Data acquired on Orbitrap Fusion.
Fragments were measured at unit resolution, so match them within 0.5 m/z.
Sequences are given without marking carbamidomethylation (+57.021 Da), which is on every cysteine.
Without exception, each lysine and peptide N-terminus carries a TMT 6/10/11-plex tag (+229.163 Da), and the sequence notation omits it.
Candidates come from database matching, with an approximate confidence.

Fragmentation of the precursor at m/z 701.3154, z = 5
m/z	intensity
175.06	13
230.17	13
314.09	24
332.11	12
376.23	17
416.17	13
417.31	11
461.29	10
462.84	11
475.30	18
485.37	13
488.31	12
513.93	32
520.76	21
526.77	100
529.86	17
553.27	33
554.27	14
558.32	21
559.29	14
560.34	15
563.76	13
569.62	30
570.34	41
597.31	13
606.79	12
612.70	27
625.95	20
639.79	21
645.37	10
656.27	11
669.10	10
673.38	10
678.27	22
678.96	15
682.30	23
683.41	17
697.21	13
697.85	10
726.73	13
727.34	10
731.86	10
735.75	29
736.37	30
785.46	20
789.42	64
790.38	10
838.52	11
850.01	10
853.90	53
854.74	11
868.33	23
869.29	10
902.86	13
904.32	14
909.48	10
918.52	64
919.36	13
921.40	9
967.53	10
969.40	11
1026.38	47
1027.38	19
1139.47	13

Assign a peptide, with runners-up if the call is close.
#1 AVQQHQHGYDS(ph)DEEVDSELGTWEHQLR	99%

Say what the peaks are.
175.06 [y1+]; 416.17 [y3+]; 553.27 [y4+]; 682.30 [y5+]; 868.33 [y6+]; 969.40 [y7+]; 485.37 [y7++]; 1026.38 [y8+]; 513.93 [y8++]; 1139.47 [y9+]; 570.34 [y9++]; 785.46 [y13++]; 850.01 [y14++]; 656.27 [b4+]; 921.40 [b6+]; 461.29 [b6++]; 529.86 [b7++]; 558.32 [b8++]; 838.52 [b12++]; 902.86 [b13++]; 967.53 [b14++]; 731.86 [b11-H3PO4++]; 789.42 [b12-H3PO4++]; 526.77 [b12-H3PO4+++]; 853.90 [b13-H3PO4++]; 918.52 [b14-H3PO4++]; 678.27 [y11++ or b15+++]; 904.32 [b6-NH3+ or y22+++]; 554.27 [y4+ isotope]; 869.29 [y6+ isotope]; 1027.38 [y8+ isotope]

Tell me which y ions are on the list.
y1, y3, y4, y5, y6, y7, y8, y9, y13 and y14.

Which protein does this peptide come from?
SURP and G-patch domain-containing protein 1 (SUGP1, Q8IWZ8), residues 475 to 501.

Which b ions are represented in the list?
b4, b6, b7, b8, b12, b13 and b14.

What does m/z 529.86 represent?
m/z 529.86: b7++, the first 7 residues (AVQQHQH), charge 2+.